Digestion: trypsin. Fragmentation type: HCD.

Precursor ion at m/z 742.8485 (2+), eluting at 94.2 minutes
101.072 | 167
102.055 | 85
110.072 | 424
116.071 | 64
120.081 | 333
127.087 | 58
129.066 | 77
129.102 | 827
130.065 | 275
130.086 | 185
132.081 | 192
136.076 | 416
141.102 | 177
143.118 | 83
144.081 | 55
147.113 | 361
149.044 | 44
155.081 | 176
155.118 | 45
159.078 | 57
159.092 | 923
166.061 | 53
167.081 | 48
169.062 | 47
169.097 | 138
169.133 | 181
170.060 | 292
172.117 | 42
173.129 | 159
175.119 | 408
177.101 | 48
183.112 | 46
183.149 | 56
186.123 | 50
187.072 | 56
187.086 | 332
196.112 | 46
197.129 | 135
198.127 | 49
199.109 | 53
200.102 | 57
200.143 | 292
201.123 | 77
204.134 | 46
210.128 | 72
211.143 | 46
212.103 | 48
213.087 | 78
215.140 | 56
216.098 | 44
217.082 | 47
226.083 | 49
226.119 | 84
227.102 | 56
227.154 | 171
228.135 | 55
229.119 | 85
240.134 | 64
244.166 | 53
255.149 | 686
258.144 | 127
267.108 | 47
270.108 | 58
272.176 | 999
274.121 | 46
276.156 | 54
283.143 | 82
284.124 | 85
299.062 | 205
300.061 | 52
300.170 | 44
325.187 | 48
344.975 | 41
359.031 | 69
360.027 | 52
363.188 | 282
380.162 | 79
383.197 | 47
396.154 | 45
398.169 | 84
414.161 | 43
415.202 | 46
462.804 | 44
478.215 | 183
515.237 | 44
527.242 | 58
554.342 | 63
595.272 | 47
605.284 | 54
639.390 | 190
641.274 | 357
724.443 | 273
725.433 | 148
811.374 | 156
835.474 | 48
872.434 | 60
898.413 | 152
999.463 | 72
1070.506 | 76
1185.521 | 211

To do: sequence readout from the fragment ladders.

At charge 2+, a precursor m/z of 742.8485 gives a neutral mass of 1483.682 Da.

Take water plus a proton (19.018) as the start and read the y series from the C-terminus:
y1 147.113: +128.095 = K
y2 276.156: +129.043 = E
y3 363.188: +87.032 = S
y4 478.215: +115.027 = maybe D
y5 641.274: +163.059 = Y
y7 811.374: +170.100 = tentatively A + V, or G + L/I, order unknown
y8 898.413: +87.039 = S
y9 999.463: +101.050 = T
y10 1070.506: +71.043 = A
y11 1185.521: +115.015 = D
Interval from the last y ion to the full peptide (MH+): 299.17 = tentatively L/I + W, order unknown

The b ladder begins at 1.007 (a proton) and is read from the N-terminus:
b2 300.170: +299.163 = tentatively L/I + W, order unknown
b3 415.202: +115.032 = D

These singly charged ions give only part of the sequence: {299.163}DATS{170.100}Y{115.027}SEK.

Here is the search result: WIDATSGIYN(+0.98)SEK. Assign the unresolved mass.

299.163 = WI (calculated 299.163)
170.100 = GI (calculated 170.106)
115.027 = N(+0.98) (calculated 115.027)
Calculated mass 1483.683 Da; observed 1483.682 Da.

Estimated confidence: high, 99%
Peak assignments: 147.113 -> y1 | 276.156 -> y2 | 363.188 -> y3 | 478.215 -> y4 | 641.274 -> y5 | 811.374 -> y7 | 898.413 -> y8 | 999.463 -> y9 | 1070.506 -> y10 | 1185.521 -> y11 | 300.170 -> b2 | 415.202 -> b3 | 129.102 -> y1-H2O | 130.086 -> y1-NH3 | 258.144 -> y2-H2O | 527.242 -> y10-NH3^2 | 272.176 -> a2 | 102.055 -> imm E | 136.076 -> imm Y | 159.092 -> imm W